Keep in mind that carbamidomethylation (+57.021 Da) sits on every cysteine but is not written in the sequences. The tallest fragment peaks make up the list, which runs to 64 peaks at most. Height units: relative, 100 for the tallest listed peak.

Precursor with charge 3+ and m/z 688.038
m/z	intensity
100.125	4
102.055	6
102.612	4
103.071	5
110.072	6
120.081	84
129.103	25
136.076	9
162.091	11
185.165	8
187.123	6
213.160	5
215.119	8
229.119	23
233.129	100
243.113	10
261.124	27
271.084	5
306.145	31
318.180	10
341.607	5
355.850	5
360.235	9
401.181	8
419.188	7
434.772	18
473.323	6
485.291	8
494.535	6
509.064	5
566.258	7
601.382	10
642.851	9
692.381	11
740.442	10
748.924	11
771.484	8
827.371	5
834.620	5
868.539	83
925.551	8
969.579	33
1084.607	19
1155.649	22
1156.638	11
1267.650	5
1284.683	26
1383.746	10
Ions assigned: 233.129 [a2] | 120.081 [imm F] | 868.539 [y8] | 969.579 [y9] | 306.145 [internal FTG] | 261.124 [b2] | 1284.683 [y12] | 129.103 [y1-H2O] | 229.119 [internal VE] | 1155.649 [y11] | 1084.607 [y10] | 434.772 [y8 2+] | 748.924 [y14 2+] | 692.381 [y13 2+] | 318.180 [internal GFI] | 601.382 [y5] | 1383.746 [y13] | 243.113 [b2-H2O] | 642.851 [y12 2+] | 360.235 [y3] | 185.165 [internal IV-CO] | 771.484 [y7] | 401.181 [b4-H2O] | 485.291 [y9 2+] | 566.258 [b5] | 419.188 [b4] | 473.323 [y4] | 102.055 [imm E] | 1267.650 [y12-NH3] | 213.160 [internal IV]
Sequence: [Acetyl]-AFTGFIVEADTPGIQIGRK 0.85
Elemental formula: C94H148N24O28
Theoretical neutral mass: 2061.0895 Da
Intensity explained: 84%
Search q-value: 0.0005
Measured neutral mass: 2061.092 Da
Stretches of unproven order: A1-F2, T3-G4, G13-I14, G17-K19

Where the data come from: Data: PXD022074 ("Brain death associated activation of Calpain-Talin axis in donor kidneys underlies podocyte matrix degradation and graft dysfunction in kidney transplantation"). Source organism: Homo sapiens. Experimental condition: run type: fraction series; material: kidney cortex biopsy, pooled; fraction: gel slice 15. Proteolysis was carried out with trypsin. Note that the instrument was Q Exactive HF.